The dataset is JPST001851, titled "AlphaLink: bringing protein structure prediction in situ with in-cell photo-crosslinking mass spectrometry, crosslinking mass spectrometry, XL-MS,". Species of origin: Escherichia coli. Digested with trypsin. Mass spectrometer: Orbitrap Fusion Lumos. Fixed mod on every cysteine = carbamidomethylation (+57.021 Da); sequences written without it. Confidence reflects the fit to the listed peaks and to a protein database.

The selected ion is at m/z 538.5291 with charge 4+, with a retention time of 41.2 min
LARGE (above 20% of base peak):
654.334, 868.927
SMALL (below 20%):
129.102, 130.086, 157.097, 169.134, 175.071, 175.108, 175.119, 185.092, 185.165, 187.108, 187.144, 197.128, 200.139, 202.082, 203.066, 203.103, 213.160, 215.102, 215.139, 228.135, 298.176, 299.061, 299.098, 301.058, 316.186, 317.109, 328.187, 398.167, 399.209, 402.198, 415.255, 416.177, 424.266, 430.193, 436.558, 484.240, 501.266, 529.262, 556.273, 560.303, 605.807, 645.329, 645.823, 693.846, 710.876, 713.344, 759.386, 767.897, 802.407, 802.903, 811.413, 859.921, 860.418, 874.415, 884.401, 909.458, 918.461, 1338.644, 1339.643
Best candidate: TTIVDSNLPVARPSWDHSR
Probability correct: 0.99
Modified residues: none | Molecular formula: C93H147N29O30 | Precursor error: +0.2 ppm | Explained intensity: 92% | Cleavages seen: 12 of 18 | Protein: D-mannonate oxidoreductase (uxuB, P39160) | Organism: Escherichia coli | Measured neutral mass: 2150.087 Da
Peak assignments:
175.119 y1
399.209 y3
884.401 y7
556.273 y9++
605.807 y10++
654.334 y11++
436.558 y11+++
710.876 y12++
767.897 y13++
811.413 y14++
868.927 y15++
918.461 y16++
203.103 b2
316.186 b3
415.255 b4
645.329 y11-H2O++
645.823 y11-NH3++
759.386 y13-NH3++
802.407 y14-H2O++
802.903 y14-NH3++
859.921 y15-H2O++
860.418 y15-NH3++
909.458 y16-H2O++
185.092 b2-H2O
298.176 b3-H2O
713.344 b7-H2O
175.108 a2
169.134 int. PV-CO
175.071 int. DS-CO
185.165 int. IV-CO
187.108 int. VD-CO
187.144 int. TI-CO
197.128 int. PV
200.139 int. NL-CO
202.082 int. SN
203.066 int. DS
213.160 int. IV
215.102 int. VD
215.139 int. TI
228.135 int. NL
299.098 int. DSN-H2O
317.109 int. DSN
328.187 int. IVD
416.177 int. VDSN
424.266 int. PVAR
430.193 int. DSNL